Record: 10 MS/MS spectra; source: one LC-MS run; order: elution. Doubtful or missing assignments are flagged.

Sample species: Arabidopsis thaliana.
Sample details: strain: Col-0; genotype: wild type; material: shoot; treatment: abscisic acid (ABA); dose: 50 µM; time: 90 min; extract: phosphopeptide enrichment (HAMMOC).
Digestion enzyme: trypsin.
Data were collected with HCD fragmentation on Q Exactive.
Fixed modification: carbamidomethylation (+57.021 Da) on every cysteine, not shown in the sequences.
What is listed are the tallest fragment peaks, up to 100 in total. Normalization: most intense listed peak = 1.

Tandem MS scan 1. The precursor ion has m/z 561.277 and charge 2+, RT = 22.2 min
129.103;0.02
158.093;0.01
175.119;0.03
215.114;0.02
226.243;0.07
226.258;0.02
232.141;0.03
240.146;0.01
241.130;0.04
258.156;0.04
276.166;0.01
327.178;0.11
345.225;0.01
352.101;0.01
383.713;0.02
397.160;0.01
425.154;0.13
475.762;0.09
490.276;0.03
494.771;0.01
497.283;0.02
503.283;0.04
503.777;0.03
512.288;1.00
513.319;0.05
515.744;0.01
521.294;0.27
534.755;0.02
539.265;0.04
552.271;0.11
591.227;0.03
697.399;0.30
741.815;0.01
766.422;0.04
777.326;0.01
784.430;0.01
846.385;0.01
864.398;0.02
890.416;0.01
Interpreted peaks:
  175.12 y1+
  232.14 y2+
  345.23 y3+
  513.32 y5+
  697.40 y7+
  864.40 y8+
  258.16 b2+
  425.15 b3+
  777.33 b7+
  890.42 b8+
  158.09 y1-NH3+
  215.11 y2-NH3+
  766.42 y8-H3PO4+
  846.39 y8-H2O+
  383.71 y8-H3PO4++
  240.15 b2-H2O+
  241.13 b2-NH3+
  327.18 b3-H3PO4+
  591.23 b5-H2O+
  397.16 a3+
  512.29 p-H3PO4++
  552.27 p-H2O++
Proposed peptides:
1) TRS(ph)PSPALGR: high
Calculated monoisotopic mass: 1120.5390 Da
Residues whose order the peaks leave open: T1-R2, P4-S5, P6-A7

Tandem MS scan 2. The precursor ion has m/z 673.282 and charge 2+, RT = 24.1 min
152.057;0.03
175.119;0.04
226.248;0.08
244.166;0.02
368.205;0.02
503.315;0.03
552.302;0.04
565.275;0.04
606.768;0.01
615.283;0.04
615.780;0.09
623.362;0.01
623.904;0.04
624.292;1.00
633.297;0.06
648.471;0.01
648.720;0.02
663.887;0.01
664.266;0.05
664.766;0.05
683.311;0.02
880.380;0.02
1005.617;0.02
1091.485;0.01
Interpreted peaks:
  175.12 y1+
  565.28 y4+
  880.38 y7+
  1091.49 y10-H3PO4+
  368.21 b4-H3PO4+
  683.31 b7-H3PO4+
  624.29 p-H3PO4++
  664.27 p-H2O++
  664.77 p-NH3++
Proposed peptides:
1) RAAS(ph)AEDNFER: fairly high
Calculated monoisotopic mass: 1344.5460 Da
Protein: Coatomer subunit epsilon-1 (At1g30630, Q9SA78)
Position in protein: 276-286
Residues whose order the peaks leave open: R1-S4, A5-D7, N8-E10

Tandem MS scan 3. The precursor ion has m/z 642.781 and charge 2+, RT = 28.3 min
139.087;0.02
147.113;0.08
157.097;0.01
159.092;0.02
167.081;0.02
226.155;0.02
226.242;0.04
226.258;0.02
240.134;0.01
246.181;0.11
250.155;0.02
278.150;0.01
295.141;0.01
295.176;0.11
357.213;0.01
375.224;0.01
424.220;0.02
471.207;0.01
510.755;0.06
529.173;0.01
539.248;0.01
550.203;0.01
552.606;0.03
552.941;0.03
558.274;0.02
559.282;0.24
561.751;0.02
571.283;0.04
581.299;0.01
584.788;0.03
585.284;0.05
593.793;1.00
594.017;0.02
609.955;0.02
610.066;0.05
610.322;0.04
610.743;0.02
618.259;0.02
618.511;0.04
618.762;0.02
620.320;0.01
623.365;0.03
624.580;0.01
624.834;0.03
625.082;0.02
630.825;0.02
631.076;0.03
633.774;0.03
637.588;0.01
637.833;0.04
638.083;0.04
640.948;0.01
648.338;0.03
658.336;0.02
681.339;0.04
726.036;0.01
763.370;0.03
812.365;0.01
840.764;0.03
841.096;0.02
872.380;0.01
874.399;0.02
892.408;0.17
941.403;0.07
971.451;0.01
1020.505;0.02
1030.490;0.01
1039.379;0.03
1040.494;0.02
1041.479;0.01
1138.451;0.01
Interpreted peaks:
  147.11 y1+
  246.18 y2+
  375.22 y3+
  648.34 y5+
  763.37 y6+
  892.41 y7+
  1020.51 y8+
  510.76 y8++
  559.28 y9++
  1039.38 b8+
  1138.45 b9+
  357.21 y3-H2O+
  874.40 y7-H2O+
  167.08 b2-H3PO4+
  295.18 b3-H3PO4+
  424.22 b4-H3PO4+
  539.25 b5-H3PO4+
  812.37 b7-H3PO4+
  941.40 b8-H3PO4+
  471.21 b8-H3PO4++
  593.79 p-H3PO4++
  633.77 p-H2O++
  226.16 int(PK)
Proposed peptides:
1) S(ph)PKEDCLEVK: high
Calculated monoisotopic mass: 1283.5469 Da
Residues whose order the peaks leave open: C6-L7

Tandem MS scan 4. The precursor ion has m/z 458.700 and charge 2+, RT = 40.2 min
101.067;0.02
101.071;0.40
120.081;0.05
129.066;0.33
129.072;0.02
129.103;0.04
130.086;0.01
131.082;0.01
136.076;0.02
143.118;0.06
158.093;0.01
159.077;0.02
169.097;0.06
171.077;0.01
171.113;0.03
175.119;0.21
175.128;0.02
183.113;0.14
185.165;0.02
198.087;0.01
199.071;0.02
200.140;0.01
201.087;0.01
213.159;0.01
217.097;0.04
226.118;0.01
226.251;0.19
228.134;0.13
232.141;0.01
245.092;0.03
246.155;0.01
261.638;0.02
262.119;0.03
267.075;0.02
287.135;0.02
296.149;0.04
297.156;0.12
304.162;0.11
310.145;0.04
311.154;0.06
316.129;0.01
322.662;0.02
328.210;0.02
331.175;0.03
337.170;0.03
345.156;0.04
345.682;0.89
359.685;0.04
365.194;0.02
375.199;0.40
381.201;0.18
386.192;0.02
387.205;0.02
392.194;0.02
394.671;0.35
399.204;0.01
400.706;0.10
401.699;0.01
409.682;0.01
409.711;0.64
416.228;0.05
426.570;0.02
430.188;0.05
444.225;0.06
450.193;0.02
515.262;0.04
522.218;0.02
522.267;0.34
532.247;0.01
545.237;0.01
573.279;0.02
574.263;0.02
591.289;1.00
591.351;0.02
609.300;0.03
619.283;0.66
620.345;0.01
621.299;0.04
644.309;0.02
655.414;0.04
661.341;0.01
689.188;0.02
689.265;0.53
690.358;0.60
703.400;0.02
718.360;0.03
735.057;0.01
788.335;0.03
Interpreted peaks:
  175.12 y1+
  304.16 y2+
  375.20 y3+
  522.27 y4+
  261.64 y4++
  689.27 y5+
  788.34 y6+
  394.67 y6++
  430.19 y7++
  129.07 b2+
  228.13 b3+
  158.09 y1-NH3+
  287.14 y2-NH3+
  591.29 y5-H3PO4+
  296.15 y5-H3PO4++
  690.36 y6-H3PO4+
  345.68 y6-H3PO4++
  381.20 y7-H3PO4++
  297.16 b4-H3PO4+
  444.23 b5-H3PO4+
  515.26 b6-H3PO4+
  644.31 b7-H3PO4+
  101.07 a2+
  200.14 a3+
  409.71 p-H3PO4++
  143.12 int(AV-CO)
  171.11 int(AV)
  201.09 int(AE)
  267.08 int(VS(ph))
  120.08 immonium F
Proposed peptides:
1) GAVS(ph)FAER: high
Calculated monoisotopic mass: 915.3851 Da
Residues whose order the peaks leave open: none

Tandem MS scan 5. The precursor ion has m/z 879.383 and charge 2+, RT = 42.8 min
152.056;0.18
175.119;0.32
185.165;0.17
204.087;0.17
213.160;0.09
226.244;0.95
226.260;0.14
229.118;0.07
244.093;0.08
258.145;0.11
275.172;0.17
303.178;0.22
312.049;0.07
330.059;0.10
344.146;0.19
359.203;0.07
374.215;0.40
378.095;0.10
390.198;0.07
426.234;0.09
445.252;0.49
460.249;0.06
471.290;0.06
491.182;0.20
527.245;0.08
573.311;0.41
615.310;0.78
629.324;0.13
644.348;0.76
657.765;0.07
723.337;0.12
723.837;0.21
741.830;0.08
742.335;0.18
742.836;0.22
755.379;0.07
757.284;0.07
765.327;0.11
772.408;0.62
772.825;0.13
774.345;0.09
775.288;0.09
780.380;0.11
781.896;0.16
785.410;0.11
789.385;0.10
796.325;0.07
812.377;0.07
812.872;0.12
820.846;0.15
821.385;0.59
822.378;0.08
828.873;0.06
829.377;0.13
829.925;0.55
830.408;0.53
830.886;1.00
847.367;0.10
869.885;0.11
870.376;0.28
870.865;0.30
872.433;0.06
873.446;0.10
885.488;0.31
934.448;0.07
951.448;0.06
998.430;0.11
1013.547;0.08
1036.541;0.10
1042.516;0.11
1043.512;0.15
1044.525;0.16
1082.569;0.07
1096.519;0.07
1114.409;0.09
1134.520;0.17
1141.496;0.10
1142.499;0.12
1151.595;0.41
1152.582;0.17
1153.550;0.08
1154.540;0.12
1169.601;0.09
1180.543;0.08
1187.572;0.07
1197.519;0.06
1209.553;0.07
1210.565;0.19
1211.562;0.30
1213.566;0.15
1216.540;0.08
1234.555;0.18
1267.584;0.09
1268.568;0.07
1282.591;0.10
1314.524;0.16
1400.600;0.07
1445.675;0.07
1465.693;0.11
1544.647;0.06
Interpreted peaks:
  175.12 y1+
  303.18 y2+
  374.22 y3+
  445.25 y4+
  573.31 y5+
  644.35 y6+
  772.41 y7+
  885.49 y8+
  1013.55 y9+
  1180.54 y10+
  1267.58 y11+
  765.33 y13++
  229.12 b2+
  344.15 b3+
  491.18 b4+
  1114.41 b9+
  755.38 y7-NH3+
  1082.57 y10-H3PO4+
  1169.60 y11-H3PO4+
  775.29 b7-H3PO4+
  870.38 p-H2O++
  870.87 p-NH3++
  378.10 int(DDM(ox))
Proposed peptides:
1) IDDM(ox)SS(ph)QLQAQAAQR: fairly high
Calculated monoisotopic mass: 1756.7451 Da
Residues whose order the peaks leave open: I1-D2

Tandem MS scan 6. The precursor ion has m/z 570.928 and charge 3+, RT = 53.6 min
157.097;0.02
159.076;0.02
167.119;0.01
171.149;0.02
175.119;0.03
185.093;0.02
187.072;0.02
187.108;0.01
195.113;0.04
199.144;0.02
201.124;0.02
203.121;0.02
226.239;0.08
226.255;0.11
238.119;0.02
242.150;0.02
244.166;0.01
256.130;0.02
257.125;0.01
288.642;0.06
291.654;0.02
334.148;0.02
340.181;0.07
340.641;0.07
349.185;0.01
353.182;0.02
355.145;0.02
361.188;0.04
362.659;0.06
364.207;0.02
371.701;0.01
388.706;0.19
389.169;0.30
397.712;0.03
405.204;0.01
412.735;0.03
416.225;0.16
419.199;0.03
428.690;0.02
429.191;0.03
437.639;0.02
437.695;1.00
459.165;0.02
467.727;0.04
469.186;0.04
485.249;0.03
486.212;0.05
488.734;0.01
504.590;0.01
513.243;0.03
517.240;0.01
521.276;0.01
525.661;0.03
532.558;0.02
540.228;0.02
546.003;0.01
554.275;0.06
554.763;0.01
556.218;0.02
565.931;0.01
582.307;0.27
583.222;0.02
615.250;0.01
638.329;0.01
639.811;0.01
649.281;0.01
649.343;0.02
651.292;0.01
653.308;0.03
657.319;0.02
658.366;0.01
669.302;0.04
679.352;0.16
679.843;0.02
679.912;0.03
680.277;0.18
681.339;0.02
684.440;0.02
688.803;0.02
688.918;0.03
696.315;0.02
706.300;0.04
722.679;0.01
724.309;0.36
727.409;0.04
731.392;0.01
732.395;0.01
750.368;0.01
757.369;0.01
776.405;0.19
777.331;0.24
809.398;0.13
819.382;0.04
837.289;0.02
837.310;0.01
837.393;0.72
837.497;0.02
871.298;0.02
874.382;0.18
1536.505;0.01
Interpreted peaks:
  175.12 y1+
  416.23 y4+
  583.22 y5+
  680.28 y6+
  340.64 y6++
  777.33 y7+
  389.17 y7++
  874.38 y8+
  437.70 y8++
  185.09 b2+
  256.13 b3+
  353.18 b4+
  724.31 b8+
  837.39 b9+
  485.25 y5-H3PO4+
  291.65 y6-H3PO4++
  679.35 y7-H3PO4+
  340.18 y7-H3PO4++
  776.41 y8-H3PO4+
  388.71 y8-H3PO4++
  428.69 y8-H2O++
  238.12 b3-H2O+
  649.28 b7-H2O+
  706.30 b8-H2O+
  819.38 b9-H2O+
  157.10 a2+
  696.32 a8+
  809.40 a9+
  167.12 int(PP-CO)
  195.11 int(PP)
  355.15 int(PPC)
  459.17 int(PPPS(ph))
  469.19 int(PPCGG)
  556.22 int(PPPS(ph)P)
Proposed peptides:
1) SPAPPCGGLPPPS(ph)PSGR: high
Calculated monoisotopic mass: 1709.7597 Da
Residues whose order the peaks leave open: S1-P2, P5-G8, P14-G16

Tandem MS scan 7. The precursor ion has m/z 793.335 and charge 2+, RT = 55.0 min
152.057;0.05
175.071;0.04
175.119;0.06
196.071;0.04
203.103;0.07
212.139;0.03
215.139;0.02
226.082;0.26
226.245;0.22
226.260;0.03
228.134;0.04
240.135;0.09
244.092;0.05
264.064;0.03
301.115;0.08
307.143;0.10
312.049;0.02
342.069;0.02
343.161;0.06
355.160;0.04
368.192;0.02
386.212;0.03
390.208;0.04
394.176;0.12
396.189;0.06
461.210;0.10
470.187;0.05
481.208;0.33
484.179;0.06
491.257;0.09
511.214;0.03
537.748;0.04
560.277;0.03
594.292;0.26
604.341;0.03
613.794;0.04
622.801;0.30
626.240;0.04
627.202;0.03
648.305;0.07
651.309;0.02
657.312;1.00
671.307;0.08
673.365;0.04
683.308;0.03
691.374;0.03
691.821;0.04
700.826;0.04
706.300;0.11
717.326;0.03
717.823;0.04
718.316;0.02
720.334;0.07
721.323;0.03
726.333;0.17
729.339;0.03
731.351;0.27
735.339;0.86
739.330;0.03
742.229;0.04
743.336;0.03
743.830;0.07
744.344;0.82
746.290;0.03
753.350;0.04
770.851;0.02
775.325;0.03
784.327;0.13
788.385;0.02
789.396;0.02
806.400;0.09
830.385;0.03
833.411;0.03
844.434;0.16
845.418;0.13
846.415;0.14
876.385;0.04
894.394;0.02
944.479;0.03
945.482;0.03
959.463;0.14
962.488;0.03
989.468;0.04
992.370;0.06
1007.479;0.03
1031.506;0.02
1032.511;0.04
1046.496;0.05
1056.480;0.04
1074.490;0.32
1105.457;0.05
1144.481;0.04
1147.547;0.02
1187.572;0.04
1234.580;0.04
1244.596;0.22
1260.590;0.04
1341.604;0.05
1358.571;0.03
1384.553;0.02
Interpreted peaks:
  307.14 y2+
  394.18 y3+
  481.21 y4+
  594.29 y5+
  731.35 y6+
  844.43 y7+
  959.46 y8+
  1074.49 y9+
  537.75 y9++
  1187.57 y10+
  1244.60 y11+
  622.80 y11++
  706.30 y12++
  175.07 b2+
  342.07 b3+
  627.20 b6+
  742.23 b7+
  992.37 b9+
  1105.46 b10+
  1056.48 y9-H2O+
  613.79 y11-H2O++
  657.31 y12-H3PO4++
  700.83 y13-H3PO4++
  244.09 b3-H3PO4+
  301.12 b4-H3PO4+
  894.39 b9-H3PO4+
  1007.48 b10-H3PO4+
  744.34 p-H3PO4++
  784.33 p-H2O++
Proposed peptides:
1) SSS(ph)GLDDLHLSSCK: high
Calculated monoisotopic mass: 1584.6491 Da
Protein: Probable serine/threonine-protein kinase PBL1 (PBL1, Q8H186)
Position in protein: 13-26
Residues whose order the peaks leave open: C13-K14

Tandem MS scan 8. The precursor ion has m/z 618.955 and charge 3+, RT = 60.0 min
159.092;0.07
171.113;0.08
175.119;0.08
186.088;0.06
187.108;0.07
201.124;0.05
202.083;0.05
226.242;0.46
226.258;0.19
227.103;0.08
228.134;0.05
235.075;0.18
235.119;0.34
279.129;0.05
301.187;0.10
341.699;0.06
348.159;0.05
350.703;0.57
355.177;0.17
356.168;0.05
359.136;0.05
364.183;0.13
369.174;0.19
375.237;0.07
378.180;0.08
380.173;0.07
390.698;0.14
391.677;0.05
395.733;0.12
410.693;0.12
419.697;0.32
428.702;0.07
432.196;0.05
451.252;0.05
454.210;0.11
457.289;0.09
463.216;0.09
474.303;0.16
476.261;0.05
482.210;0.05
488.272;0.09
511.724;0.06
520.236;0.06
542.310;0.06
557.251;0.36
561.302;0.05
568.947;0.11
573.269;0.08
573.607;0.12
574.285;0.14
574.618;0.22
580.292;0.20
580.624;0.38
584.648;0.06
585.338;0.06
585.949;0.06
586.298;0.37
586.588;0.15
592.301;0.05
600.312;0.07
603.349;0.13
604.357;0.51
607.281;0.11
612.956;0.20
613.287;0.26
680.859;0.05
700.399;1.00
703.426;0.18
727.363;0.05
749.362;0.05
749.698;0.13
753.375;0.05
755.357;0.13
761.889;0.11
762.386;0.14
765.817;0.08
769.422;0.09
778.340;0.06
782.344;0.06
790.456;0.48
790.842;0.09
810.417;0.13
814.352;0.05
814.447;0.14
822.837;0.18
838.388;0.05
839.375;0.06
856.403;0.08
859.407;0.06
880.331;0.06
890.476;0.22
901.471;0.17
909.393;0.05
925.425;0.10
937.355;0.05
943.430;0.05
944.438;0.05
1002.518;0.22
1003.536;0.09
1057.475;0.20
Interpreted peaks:
  301.19 y3+
  457.29 y4+
  604.36 y5+
  703.43 y6+
  790.46 y7+
  395.73 y7++
  488.27 y9++
  859.41 y15++
  573.27 y15+++
  235.12 b2+
  880.33 b7+
  937.36 b8+
  187.11 y2-NH3+
  451.25 y8-NH3++
  761.89 y14-H3PO4++
  810.42 y15-H3PO4++
  380.17 b3-H2O+
  580.29 b5-H3PO4+
  782.34 b7-H3PO4+
  391.68 b7-H3PO4++
  839.38 b8-H3PO4+
  586.30 p-H3PO4+++
  612.96 p-H2O+++
  613.29 p-NH3+++
  573.61 y15+++ isotope
  762.39 y14-H3PO4++ isotope
Proposed peptides:
1) HPYS(ph)LSDGQSVFRPGK: low
2) HPYSLS(ph)DGQSVFRPGK: low
The site of the modification is ambiguous.
Protein: non-specific serine/threonine protein kinase (RAF28, Q9M085)
Position in protein: 79-94

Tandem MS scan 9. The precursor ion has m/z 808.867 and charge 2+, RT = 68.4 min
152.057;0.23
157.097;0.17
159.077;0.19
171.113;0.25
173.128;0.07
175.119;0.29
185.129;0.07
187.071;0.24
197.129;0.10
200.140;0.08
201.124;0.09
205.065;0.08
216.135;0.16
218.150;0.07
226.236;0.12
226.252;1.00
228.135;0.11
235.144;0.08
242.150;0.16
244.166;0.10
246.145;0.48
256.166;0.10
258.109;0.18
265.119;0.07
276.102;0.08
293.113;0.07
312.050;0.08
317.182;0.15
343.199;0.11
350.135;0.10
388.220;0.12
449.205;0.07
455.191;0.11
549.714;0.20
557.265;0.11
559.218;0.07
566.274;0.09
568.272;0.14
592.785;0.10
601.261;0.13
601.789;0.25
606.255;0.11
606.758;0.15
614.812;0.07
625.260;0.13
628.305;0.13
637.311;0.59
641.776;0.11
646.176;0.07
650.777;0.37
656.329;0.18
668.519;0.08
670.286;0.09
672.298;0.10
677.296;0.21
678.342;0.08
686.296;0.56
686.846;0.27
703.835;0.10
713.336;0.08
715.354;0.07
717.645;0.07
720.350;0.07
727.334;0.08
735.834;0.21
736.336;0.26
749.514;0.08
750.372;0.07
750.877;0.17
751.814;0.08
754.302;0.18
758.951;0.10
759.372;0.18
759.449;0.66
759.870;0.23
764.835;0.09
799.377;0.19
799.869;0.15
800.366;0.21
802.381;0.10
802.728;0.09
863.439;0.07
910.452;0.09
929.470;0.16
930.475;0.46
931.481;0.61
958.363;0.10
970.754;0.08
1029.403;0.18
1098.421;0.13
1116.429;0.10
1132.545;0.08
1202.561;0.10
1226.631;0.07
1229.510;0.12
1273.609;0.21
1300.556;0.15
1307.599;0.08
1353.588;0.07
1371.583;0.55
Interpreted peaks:
  246.15 y3+
  317.18 y4+
  388.22 y5+
  863.44 y10+
  216.14 b2+
  625.26 b5+
  754.30 b6+
  958.36 b8+
  1029.40 b9+
  1116.43 b10+
  1229.51 b11+
  1300.56 b12+
  650.78 b12++
  1371.58 b13+
  686.30 b13++
  735.83 b14++
  228.14 y3-H2O+
  656.33 b6-H3PO4+
  713.34 b7-H3PO4+
  1098.42 b10-H2O+
  549.71 b10-H2O++
  566.27 b11-H3PO4++
  606.26 b11-H2O++
  606.76 b11-NH3++
  1202.56 b12-H3PO4+
  601.79 b12-H3PO4++
  641.78 b12-H2O++
  1273.61 b13-H3PO4+
  1353.59 b13-H2O+
  637.31 b13-H3PO4++
  677.30 b13-H2O++
  686.85 b14-H3PO4++
  715.35 b15-H3PO4++
  759.87 p-H3PO4++
  799.87 p-H2O++
  800.37 p-NH3++
  157.10 int(VG)
  159.08 int(AS)
  171.11 int(AV)
  173.13 int(SI-CO)
  185.13 int(IA)
  187.07 int(EG)
  201.12 int(SI)
  205.07 int(GM(ox))
  242.15 int(AAV)
  256.17 int(IAA)
  276.10 int(GM(ox)A)
  343.20 int(ASIA)
  736.34 b14++ isotope
Proposed peptides:
1) SKS(ph)ELEGM(ox)ASIAAVGA: fairly high
Calculated monoisotopic mass: 1615.7165 Da
Residues whose order the peaks leave open: S1-K2, S3-L5, G7-M8, G15-A16

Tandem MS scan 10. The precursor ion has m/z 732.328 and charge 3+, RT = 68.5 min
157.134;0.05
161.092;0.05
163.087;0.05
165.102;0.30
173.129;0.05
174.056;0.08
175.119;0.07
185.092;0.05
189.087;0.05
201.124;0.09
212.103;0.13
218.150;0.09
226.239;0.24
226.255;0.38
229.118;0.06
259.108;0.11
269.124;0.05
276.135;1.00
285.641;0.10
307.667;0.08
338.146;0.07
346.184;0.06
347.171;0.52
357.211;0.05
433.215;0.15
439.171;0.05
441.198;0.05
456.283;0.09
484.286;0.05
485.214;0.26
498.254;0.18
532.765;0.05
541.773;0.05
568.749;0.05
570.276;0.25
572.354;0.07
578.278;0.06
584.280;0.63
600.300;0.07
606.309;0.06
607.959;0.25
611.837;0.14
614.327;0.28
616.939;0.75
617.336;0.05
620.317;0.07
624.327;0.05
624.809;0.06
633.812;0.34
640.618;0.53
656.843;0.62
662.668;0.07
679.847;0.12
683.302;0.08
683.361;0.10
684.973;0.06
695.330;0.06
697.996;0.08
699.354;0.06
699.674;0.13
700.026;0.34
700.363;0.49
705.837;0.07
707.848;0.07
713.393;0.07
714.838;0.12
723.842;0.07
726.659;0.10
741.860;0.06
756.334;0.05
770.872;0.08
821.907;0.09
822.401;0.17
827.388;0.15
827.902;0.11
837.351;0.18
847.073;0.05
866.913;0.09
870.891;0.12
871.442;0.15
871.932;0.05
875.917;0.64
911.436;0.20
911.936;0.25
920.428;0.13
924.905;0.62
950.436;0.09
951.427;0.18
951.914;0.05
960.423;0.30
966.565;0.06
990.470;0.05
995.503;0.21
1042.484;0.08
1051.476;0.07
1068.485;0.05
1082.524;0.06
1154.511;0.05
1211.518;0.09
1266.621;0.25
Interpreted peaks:
  175.12 y1+
  346.18 y4+
  433.22 y5+
  570.28 y6+
  285.64 y6++
  683.36 y7+
  995.50 y10+
  498.25 y10++
  541.77 y11++
  1266.62 y13+
  633.81 y13++
  924.91 y19++
  616.94 y19+++
  960.42 y20++
  640.62 y20+++
  683.30 y21+++
  276.14 b2+
  347.17 b3+
  532.77 y11-H2O++
  624.81 y13-H2O++
  741.86 y15-H3PO4++
  827.39 y18-H3PO4++
  875.92 y19-H3PO4++
  911.44 y20-H3PO4++
  951.43 y20-H2O++
  951.91 y20-NH3++
  259.11 b2-NH3+
  699.67 p-H3PO4+++
  726.66 p-NH3+++
  212.10 int(PGG)
  269.12 int(PGGG)
  911.94 y20-H3PO4++ isotope
Proposed peptides:
1) FQAPGGGS(ph)FPSSPSQIHSGGGR: high
Calculated monoisotopic mass: 2193.9593 Da
Residues whose order the peaks leave open: P4-F9, P10-S11, P13-Q15